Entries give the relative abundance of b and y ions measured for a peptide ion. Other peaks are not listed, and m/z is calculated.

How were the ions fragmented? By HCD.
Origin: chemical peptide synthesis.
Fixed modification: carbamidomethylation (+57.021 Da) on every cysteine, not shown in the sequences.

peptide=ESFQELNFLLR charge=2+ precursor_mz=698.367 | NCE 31
peak_mz=175.119; h=0.34; label=y1 / peak_mz=217.082; h=0.15; label=b2 / peak_mz=288.203; h=0.25; label=y2 / peak_mz=401.287; h=0.24; label=y3 / peak_mz=492.209; h=0.04; label=b4 / peak_mz=516.795; h=0.03; label=y8^2 / peak_mz=548.355; h=0.30; label=y4 / peak_mz=590.330; h=0.06; label=y9^2
peak_mz=621.251; h=0.04; label=b5 / peak_mz=662.398; h=0.66; label=y5 / peak_mz=775.482; h=0.90; label=y6 / peak_mz=904.525; h=1.00; label=y7 / peak_mz=1032.584; h=0.52; label=y8 / peak_mz=1179.652; h=0.12; label=y9

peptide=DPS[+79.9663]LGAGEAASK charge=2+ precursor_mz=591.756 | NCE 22
peak_mz=147.113; h=0.04; label=y1 / peak_mz=213.087; h=0.15; label=b2 / peak_mz=234.145; h=0.11; label=y2 / peak_mz=305.182; h=0.05; label=y3 / peak_mz=345.674; h=0.01; label=y8^2 / peak_mz=376.219; h=0.08; label=y4 / peak_mz=380.085; h=0.08; label=b3 / peak_mz=493.169; h=0.09; label=b4
peak_mz=505.262; h=0.03; label=y5 / peak_mz=534.242; h=0.29; label=y11^2 / peak_mz=550.191; h=0.09; label=b5 / peak_mz=562.283; h=0.24; label=y6 / peak_mz=621.228; h=0.10; label=b6 / peak_mz=633.320; h=0.20; label=y7 / peak_mz=678.249; h=0.01; label=b7 / peak_mz=690.342; h=1.00; label=y8
peak_mz=803.426; h=0.11; label=y9 / peak_mz=807.292; h=0.03; label=b8 / peak_mz=878.329; h=0.03; label=b9 / peak_mz=949.366; h=0.04; label=b10 / peak_mz=970.424; h=0.09; label=y10

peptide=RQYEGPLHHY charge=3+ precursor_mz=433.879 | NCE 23
peak_mz=182.081; h=0.18; label=y1 / peak_mz=228.603; h=0.05; label=y3^2 / peak_mz=285.167; h=0.26; label=b2 / peak_mz=289.140; h=0.22; label=b4^2 / peak_mz=317.651; h=0.11; label=b5^2 / peak_mz=319.140; h=0.20; label=y2 / peak_mz=333.672; h=0.70; label=y5^2 / peak_mz=362.182; h=1.00; label=y6^2
peak_mz=366.177; h=0.07; label=b6^2 / peak_mz=422.719; h=0.01; label=b7^2 / peak_mz=426.704; h=0.03; label=y7^2 / peak_mz=448.230; h=0.76; label=b3 / peak_mz=456.199; h=0.38; label=y3 / peak_mz=491.249; h=0.11; label=b8^2 / peak_mz=508.235; h=0.02; label=y8^2 / peak_mz=559.778; h=0.28; label=b9^2
peak_mz=569.283; h=0.29; label=y4 / peak_mz=577.273; h=0.57; label=b4 / peak_mz=634.294; h=0.76; label=b5 / peak_mz=666.336; h=0.31; label=y5 / peak_mz=723.357; h=0.45; label=y6 / peak_mz=844.431; h=0.03; label=b7 / peak_mz=852.400; h=0.03; label=y7 / peak_mz=981.490; h=0.06; label=b8